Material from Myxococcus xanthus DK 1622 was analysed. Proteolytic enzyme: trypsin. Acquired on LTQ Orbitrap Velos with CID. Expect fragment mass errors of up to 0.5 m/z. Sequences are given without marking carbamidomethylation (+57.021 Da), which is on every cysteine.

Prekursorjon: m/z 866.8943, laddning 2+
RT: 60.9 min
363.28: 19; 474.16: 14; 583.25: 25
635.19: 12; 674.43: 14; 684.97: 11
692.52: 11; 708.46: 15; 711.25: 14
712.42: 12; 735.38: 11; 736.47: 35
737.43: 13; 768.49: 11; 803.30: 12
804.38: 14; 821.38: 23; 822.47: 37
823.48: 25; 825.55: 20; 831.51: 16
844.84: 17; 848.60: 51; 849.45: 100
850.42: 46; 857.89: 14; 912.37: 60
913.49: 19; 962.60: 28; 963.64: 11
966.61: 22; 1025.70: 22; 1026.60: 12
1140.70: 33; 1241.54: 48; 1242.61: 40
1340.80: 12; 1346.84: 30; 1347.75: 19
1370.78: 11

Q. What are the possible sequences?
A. YTGAVTDISNQGYGMR (firm)

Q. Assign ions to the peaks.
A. y3 at 363.28, y5 at 583.25, y6 at 711.25, y7 at 825.55, y8 at 912.37, y9 at 1025.70, y10 at 1140.70, y11 at 1241.54, y12 at 1340.80, b7 at 708.46, b8 at 821.38, b13 at 1370.78, b5-18 at 474.16, p-18^2 at 857.89, y8 isotope at 913.49, y9 isotope at 1026.60, y11 isotope at 1242.61